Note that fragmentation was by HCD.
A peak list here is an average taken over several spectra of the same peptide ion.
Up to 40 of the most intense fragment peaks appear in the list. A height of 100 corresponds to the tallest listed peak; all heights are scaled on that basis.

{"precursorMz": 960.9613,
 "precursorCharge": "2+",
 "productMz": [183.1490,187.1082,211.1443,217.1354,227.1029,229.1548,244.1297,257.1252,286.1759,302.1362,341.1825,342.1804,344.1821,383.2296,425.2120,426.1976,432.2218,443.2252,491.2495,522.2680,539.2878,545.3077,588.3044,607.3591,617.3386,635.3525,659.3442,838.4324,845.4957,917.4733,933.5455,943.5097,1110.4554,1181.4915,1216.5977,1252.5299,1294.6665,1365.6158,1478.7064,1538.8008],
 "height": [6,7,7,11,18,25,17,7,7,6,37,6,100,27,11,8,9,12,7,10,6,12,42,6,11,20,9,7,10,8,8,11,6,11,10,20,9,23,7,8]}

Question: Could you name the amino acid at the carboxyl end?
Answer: Lysine, K.

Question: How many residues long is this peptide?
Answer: The peptide is 18 residues long.

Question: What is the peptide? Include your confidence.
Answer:
#1 SVANAIIAAC[+119.0041]DEVLNNGK (99%)

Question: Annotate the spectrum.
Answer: b2 187.1082, internal ANA 257.1252, internal LNN 342.1804, b5-H2O 425.2120, b5-NH3 426.1976, y4 432.2218, b5 443.2252, b6-NH3 539.2878, y5 545.3077, y9 1110.4554, y10 1181.4915, y11 1252.5299, y12 1365.6158, y13 1478.7064

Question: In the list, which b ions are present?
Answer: b2 and b5.